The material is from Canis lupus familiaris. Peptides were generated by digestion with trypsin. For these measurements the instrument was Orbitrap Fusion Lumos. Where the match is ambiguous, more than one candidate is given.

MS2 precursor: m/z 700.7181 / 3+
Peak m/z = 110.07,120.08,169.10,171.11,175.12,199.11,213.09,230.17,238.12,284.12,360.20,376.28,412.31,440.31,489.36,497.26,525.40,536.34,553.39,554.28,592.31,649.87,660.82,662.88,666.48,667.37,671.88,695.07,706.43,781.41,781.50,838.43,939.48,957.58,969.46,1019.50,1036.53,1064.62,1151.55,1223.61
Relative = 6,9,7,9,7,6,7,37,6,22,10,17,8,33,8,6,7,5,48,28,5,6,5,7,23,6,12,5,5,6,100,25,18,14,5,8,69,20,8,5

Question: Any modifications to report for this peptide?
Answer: Yes, modified as follows: a TMT 6/10/11-plex tag on the N-terminus.

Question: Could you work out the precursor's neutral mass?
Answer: Result 2099.132 Da; calc: (m/z − 1.00728) × 3.

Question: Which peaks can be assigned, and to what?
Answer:
m/z 175.12: y1 +R
m/z 360.20: y3 +NA
m/z 497.26: y4 +H
m/z 554.28: y5 +G
m/z 667.37: y6 +L
m/z 781.41: y7 +N
m/z 838.43: y8 +G
m/z 939.48: y9 +T
m/z 1036.53: y10 +P
m/z 1151.55: y11 +D
m/z 440.31: b2 +[+229.1629]-PI
m/z 553.39: b3 +I
m/z 666.48: b4 +L
m/z 781.50: b5 +D
m/z 1064.62: b8 +PAD
m/z 1019.50: y10-NH3
m/z 412.31: a2
m/z 525.40: a3
m/z 169.10: int(PA)
m/z 171.11: int(LG)
m/z 199.11: int(PT)
m/z 213.09: int(DP)
m/z 284.12: int(DPA)
m/z 110.07: imm. H
m/z 230.17: cleaved tag

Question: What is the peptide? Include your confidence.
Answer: [+229.1629]-PIILDPADPTGNLGHNAR (99%)